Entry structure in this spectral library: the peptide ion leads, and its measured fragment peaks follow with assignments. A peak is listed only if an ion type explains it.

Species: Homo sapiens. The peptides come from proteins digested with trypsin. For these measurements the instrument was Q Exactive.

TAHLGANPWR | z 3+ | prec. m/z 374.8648
458.251 = 1.00 <y3>
175.119 = 0.88 <y1>
361.198 = 0.51 <y2>
229.629 = 0.41 <y3++>
310.152 = 0.37 <b3>
110.071 = 0.36 <H immonium>
551.296 = 0.31 <b6>
480.255 = 0.24 <b5>
209.103 = 0.15 <internal AH>
112.087 = 0.08 <R-NH3 immonium>
344.172 = 0.08 <y2-NH3>
379.207 = 0.06 <internal AHLG>
441.223 = 0.06 <y3-NH3>
251.150 = 0.06 <internal HL>
533.279 = 0.06 <b6-H2O>
292.140 = 0.05 <b3-H2O>
523.298 = 0.05 <a6>
223.154 = 0.05 <internal HL-CO>
Chance of being right: 0.99

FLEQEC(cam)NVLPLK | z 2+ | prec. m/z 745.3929
357.250 = 1.00 <y3>
120.081 = 0.84 <F immonium>
233.165 = 0.83 <a2>
261.160 = 0.39 <b2>
147.113 = 0.38 <y1>
129.103 = 0.27 <y1-H2O>
470.334 = 0.25 <y4>
1229.621 = 0.17 <y10>
130.087 = 0.15 <y1-NH3>
972.521 = 0.15 <y8>
240.098 = 0.14 <internal EQ-H2O>
843.479 = 0.14 <y7>
183.150 = 0.13 <internal LP-CO>
1100.575 = 0.12 <y9>
258.108 = 0.12 <internal EQ>
211.145 = 0.10 <internal LP>
260.198 = 0.09 <y2>
230.114 = 0.09 <internal EQ-CO>
102.055 = 0.08 <E immonium>
101.072 = 0.08 <Q immonium>
243.134 = 0.07 <internal LE>
374.149 = 0.06 <internal C(cam)NV>
1083.541 = 0.06 <y9-NH3>
390.201 = 0.05 <b3>
683.444 = 0.05 <y6>
215.139 = 0.04 <internal LE-CO>
339.241 = 0.04 <y3-H2O>
1211.604 = 0.04 <y10-H2O>
503.190 = 0.04 <internal EC(cam)NV>
569.400 = 0.03 <y5>
1020.437 = 0.02 <b8>
Chance of being right: 0.99

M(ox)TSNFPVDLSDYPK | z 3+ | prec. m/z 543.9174
597.233 = 1.00 <b5>
120.081 = 0.98 <F immonium>
244.165 = 0.95 <y2>
837.397 = 0.56 <y7>
129.102 = 0.48 <y1-H2O>
312.155 = 0.31 <internal PVD>
609.286 = 0.31 <y5>
147.113 = 0.30 <y1>
201.123 = 0.26 <internal LS>
136.076 = 0.24 <Y immonium>
407.229 = 0.24 <y3>
450.162 = 0.24 <b4>
169.134 = 0.20 <internal PV-CO>
722.371 = 0.19 <y6>
130.086 = 0.17 <y1-NH3>
432.150 = 0.16 <b4-H2O>
533.234 = 0.15 <b5-CH4SO>
226.155 = 0.15 <y2-H2O>
229.118 = 0.15 <internal DL>
249.090 = 0.14 <b2>
579.219 = 0.14 <b5-H2O>
936.463 = 0.13 <y8>
580.213 = 0.12 <b5-NH3>
431.176 = 0.10 <internal DLSD>
522.253 = 0.09 <y4>
173.129 = 0.09 <internal LS-CO>
202.082 = 0.05 <internal SN>
197.129 = 0.05 <internal PV>
272.125 = 0.04 <b3-CH4SO>
Chance of being right: 0.90